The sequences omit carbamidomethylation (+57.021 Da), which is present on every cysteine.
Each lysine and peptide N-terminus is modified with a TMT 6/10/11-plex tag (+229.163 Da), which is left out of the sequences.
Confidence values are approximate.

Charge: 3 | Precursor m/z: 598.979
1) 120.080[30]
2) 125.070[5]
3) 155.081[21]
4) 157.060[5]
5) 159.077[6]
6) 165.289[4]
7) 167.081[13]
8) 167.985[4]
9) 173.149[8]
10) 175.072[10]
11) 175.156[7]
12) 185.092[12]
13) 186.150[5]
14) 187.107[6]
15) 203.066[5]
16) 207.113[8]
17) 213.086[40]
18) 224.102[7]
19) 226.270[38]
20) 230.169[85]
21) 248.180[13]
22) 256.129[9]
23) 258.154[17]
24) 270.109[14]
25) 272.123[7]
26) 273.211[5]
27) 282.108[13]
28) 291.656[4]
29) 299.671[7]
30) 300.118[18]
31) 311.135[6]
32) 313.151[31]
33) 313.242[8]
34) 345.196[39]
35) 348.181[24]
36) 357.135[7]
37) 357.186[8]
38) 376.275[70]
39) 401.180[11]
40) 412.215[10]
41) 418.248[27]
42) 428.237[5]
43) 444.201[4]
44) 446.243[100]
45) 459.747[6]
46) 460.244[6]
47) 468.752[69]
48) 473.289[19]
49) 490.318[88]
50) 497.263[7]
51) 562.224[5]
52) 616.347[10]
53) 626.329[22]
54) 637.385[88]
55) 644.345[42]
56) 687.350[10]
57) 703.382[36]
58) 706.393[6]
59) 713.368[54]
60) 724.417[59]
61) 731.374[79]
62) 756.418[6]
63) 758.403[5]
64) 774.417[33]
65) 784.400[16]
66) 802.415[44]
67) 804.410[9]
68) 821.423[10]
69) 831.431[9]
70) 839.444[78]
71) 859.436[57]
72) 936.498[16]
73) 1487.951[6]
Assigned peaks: y1 +K = 376.275 | y2 +N = 490.318 | y3 +F = 637.385 | y4 +S = 724.417 | y5 +N(deam) = 839.444 | y6 +P = 936.498 | y6^2 = 468.752 | y7^2 +G = 497.263 | b1 +D = 345.196 | b2 +T = 446.243 | b4 +PT = 644.345 | b5 +S = 731.374 | b6 +A = 802.415 | b7 +G = 859.436 | y2-17 = 473.289 | y6-18^2 = 459.747 | b2-18 = 428.237 | b4-18 = 626.329 | b5-18 = 713.368 | b6-18 = 784.400 | a2 = 418.248 | a4 = 616.347 | a5 = 703.382 | a6 = 774.417 | internal-GP = 155.081 | internal-SA = 159.077 | internal-N(deam)S-28 = 175.072 | internal-PN(deam)-28 = 185.092 | internal-N(deam)S = 203.066 | internal-PN(deam) = 213.086 | internal-GPN(deam) = 270.109 | internal-PN(deam)S-18 = 282.108 | internal-PN(deam)S = 300.118 | internal-SAGP = 313.151 | Imm-F = 120.080 | whole tag = 230.169 | y6-18^2 isotope = 460.244
Candidate: DTPTSAGPN(deam)SFNK [0.99]
Mods: deamidation on N9 | Elemental formula: C72[13C]8H125N17[15N]2O27 | Matched intensity: 81% | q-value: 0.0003 | Protein: PEST proteolytic signal-containing nuclear protein (PCNP, Q8WW12) | Position in protein: 138-150 | Order not shown by the fragments: P3-T4

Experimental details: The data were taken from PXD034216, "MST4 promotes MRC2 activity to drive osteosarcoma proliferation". Sample source (organism): Homo sapiens. Cell pellets lysed in SDT buffer, FASP trypsin digestion, TMT 6-plex labelling, high-pH reverse-phase fractionation, nanoLC C18 separation, Orbitrap data-dependent top10 HCD acquisition in positive mode. Sample conditions: strain: SaOS-2; material: osteosarcoma cells; tmt mix: MST4 overexpression and empty vector control, three replicates each. The peptides result from digestion with trypsin. MS instrument: Orbitrap Fusion | fragmentation: HCD.